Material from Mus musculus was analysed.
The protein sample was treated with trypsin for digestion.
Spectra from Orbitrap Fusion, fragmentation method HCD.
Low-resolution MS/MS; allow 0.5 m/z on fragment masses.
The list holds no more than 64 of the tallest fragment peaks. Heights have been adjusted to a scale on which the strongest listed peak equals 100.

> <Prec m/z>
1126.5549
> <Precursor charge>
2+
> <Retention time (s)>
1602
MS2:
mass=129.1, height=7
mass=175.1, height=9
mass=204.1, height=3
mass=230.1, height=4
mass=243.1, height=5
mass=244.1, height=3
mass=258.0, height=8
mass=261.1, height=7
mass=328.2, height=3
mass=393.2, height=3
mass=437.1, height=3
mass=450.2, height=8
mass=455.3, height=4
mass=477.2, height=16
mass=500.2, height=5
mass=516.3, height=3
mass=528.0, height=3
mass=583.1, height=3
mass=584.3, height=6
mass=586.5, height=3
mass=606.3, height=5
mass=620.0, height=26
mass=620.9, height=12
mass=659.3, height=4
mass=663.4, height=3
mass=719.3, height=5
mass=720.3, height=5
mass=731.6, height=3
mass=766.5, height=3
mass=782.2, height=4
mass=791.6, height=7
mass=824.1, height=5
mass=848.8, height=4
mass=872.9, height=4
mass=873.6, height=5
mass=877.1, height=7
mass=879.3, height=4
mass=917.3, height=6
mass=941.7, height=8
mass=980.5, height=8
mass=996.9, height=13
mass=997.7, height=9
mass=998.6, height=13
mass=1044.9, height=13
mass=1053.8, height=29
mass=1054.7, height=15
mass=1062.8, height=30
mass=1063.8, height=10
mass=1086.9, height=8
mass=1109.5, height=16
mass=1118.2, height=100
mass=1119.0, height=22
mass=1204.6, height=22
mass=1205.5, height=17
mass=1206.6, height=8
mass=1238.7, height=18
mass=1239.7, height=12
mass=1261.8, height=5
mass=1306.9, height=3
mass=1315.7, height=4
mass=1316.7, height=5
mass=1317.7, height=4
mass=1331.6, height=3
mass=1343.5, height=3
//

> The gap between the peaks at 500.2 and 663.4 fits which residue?
A gap of 163.2 fits tyrosine (Y), residue mass 163.1.

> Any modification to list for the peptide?
No modification to report.

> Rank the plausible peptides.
{"GAELEYESLKRQELESENK": "confident, 99%"}

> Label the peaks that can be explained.
230.1  a3
243.1  y2-H2O
258.0  b3
261.1  y2
477.2  y4
500.2  b5
606.3  y5
663.4  b6
719.3  y6
877.1  y14++
879.3  b8
1053.8  b18++ or y17-H2O++
1062.8  y17++

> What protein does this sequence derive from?
Unconventional myosin-Va (Myo5a, Q99104), residues 1198 to 1216.

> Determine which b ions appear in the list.
b3, b5, b6 and b8.

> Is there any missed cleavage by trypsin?
After K10 and R11; 2 in total.